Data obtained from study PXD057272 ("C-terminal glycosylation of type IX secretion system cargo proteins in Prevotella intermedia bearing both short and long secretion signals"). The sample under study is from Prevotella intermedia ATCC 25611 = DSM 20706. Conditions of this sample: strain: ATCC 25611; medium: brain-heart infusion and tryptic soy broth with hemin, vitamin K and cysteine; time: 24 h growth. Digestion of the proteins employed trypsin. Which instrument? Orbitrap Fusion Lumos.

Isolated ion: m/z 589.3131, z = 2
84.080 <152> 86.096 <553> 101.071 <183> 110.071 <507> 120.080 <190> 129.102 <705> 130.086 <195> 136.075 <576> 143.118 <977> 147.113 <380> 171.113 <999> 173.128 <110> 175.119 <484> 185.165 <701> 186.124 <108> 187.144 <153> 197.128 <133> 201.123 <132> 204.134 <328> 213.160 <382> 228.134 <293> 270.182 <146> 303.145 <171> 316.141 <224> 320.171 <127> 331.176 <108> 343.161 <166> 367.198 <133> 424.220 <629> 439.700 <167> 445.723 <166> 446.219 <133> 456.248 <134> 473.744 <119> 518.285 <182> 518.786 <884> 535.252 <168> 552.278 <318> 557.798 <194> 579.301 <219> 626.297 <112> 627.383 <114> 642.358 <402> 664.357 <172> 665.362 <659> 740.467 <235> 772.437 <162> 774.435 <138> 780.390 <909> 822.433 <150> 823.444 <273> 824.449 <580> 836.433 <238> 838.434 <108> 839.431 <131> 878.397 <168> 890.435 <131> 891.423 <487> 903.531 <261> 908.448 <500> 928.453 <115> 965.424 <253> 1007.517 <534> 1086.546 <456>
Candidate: AVVQDLQGYGK
Match confidence: almost certain, 99%
Modifications: none
Chemical formula: C52H84N14O17
Monoisotopic mass: 1176.6139 Da
Error: -1.9 ppm
Bonds covered: 9 of 10
Order taken from the database: A1-V2
Peaks accounted for:
| m/z | ion |
|---|---|
| 147.113 | y1 |
| 204.134 | y2 |
| 367.198 | y3 |
| 424.220 | y4 |
| 552.278 | y5 |
| 665.362 | y6 |
| 780.390 | y7 |
| 908.448 | y8 |
| 1007.517 | y9 |
| 171.113 | b2 |
| 270.182 | b3 |
| 129.102 | y1-18 |
| 130.086 | y1-17 |
| 186.124 | y2-18 |
| 535.252 | y5-17 |
| 890.435 | y8-18 |
| 891.423 | y8-17 |
| 445.723 | y8-18^2+ |
| 446.219 | y8-17^2+ |
| 143.118 | a2 |
| 228.134 | int VQ |
| 343.161 | int VQD |
| 456.248 | int VQDL |
| 84.080 | Imm-K-17 |
| 86.096 | Imm-L/I |
| 101.071 | Imm-Q |
| 136.075 | Imm-Y |